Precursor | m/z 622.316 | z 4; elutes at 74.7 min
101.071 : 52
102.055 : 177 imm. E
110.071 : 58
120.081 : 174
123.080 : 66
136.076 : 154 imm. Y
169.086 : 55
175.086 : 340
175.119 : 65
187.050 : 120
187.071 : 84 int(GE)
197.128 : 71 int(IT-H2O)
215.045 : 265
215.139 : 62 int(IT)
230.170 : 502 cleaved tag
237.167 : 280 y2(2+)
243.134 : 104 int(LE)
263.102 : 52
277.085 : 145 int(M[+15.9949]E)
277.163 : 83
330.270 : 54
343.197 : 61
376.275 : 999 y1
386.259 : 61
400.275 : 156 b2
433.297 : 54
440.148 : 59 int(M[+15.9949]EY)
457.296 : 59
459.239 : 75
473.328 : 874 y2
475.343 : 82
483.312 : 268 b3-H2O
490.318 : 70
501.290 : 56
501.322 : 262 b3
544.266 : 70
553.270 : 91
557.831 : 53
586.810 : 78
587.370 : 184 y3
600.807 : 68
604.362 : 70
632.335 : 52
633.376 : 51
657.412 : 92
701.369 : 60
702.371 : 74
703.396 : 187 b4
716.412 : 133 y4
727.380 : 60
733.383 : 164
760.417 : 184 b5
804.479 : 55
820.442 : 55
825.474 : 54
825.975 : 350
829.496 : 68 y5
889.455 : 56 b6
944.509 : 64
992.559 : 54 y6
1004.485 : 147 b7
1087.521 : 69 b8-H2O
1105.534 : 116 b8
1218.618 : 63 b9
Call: [+229.1629]-GITW[+15.9949]GEDTLM[+15.9949]EYLENPK[+229.1629] (high)
PTMs: a TMT 6/10/11-plex tag on the N-terminus, oxidation on W4, oxidation on M10 and a TMT 6/10/11-plex tag on K17
Calculated monoisotopic mass: 2485.2452 Da
Bond coverage: 14 of 16
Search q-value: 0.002
Protein match: Cytochrome c, somatic (Cycs, P62897)
Species: Mus musculus
Residues the ladder does not order: G1-I2, M10-E11

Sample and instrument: The sample was prepared from Mus musculus. The digest was prepared with trypsin. The measurements were made on Orbitrap Fusion Lumos.